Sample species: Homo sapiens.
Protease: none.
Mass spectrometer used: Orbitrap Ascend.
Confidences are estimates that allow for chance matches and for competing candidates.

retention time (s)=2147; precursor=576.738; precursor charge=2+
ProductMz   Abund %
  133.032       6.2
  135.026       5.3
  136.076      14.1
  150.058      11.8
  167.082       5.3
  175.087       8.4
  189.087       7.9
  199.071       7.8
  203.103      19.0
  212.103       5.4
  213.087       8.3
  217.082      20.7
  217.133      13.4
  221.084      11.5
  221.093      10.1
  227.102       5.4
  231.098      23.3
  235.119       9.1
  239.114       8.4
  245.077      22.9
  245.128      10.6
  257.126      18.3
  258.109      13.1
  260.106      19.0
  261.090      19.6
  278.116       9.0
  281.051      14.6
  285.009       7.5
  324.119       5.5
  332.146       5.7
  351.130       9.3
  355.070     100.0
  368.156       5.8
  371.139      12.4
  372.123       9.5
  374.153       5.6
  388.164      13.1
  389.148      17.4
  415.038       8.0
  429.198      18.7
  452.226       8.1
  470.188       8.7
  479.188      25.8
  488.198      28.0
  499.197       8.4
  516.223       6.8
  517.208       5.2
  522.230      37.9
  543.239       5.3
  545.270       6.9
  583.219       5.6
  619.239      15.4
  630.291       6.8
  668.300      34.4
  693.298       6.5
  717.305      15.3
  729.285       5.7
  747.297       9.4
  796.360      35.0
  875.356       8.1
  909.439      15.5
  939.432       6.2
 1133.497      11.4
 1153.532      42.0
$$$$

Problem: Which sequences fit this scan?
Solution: TEQEMQQQM
Confidence in the match: very strong, 99%

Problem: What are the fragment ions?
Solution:
- b_4, 488.198
- b_2, 231.098
- y_2-NH3, 261.090
- a_2, 203.103
- y_2-H2O, 260.106
- y_3-NH3, 389.148
- b_5, 619.239
- y_3-H2O, 388.164
- y_1, 150.058
- b_6, 747.297
- y_2, 278.116
- b_4-H2O, 470.188
- b_2-H2O, 213.087
- b_7, 875.356
- y_4-H2O, 516.223
- b_6-H2O, 729.285
- y_4-NH3, 517.208
Likely co-fragmented peptide: DELQSERNY [z=2] - b_2 245.077, y_3 452.226, y_5 668.300, y_6 796.360, y_7 909.439